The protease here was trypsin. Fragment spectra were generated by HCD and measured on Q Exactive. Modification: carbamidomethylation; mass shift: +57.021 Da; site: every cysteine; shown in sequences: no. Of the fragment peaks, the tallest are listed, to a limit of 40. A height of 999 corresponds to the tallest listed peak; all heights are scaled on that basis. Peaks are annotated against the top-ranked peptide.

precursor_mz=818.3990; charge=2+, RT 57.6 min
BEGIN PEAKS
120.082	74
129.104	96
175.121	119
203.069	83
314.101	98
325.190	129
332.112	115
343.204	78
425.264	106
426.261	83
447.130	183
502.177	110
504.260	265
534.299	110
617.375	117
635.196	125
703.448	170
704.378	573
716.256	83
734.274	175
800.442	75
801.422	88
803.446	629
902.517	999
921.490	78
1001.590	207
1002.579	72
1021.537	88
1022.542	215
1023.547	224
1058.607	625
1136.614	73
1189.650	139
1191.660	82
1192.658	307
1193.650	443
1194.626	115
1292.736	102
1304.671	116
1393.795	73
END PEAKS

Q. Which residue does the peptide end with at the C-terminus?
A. R = arginine.

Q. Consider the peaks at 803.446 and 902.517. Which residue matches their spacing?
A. The residue mass of valine (V) is 99.068, which matches the gap of 99.071.

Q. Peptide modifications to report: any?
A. Negative.

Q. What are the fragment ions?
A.
m/z 175.121: y1 +R
m/z 504.260: y5
m/z 704.378: y7 +SL
m/z 803.446: y8 +V
m/z 902.517: y9 +V
m/z 1001.590: y10 +V
m/z 1058.607: y11 +G
m/z 1189.650: y12 +M
m/z 1304.671: y13 +D
m/z 203.069: b2 +DS
m/z 332.112: b3 +E
m/z 734.274: b7
m/z 314.101: b3-H2O
m/z 716.256: b7-H2O

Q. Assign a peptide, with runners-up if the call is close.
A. DSEDMGVVVSLGTGNR (0.99)

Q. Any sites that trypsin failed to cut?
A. It has none.

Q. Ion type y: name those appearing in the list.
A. y1, y5, y7, y8, y9, y10, y11, y12 and y13.

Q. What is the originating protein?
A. Double-stranded RNA-specific adenosine deaminase (ADAR, P55265), residues 877 to 892.

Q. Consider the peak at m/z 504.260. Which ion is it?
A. The peak at m/z 504.260 belongs to y5, i.e. the last 5 residues (GTGNR), charge 1+.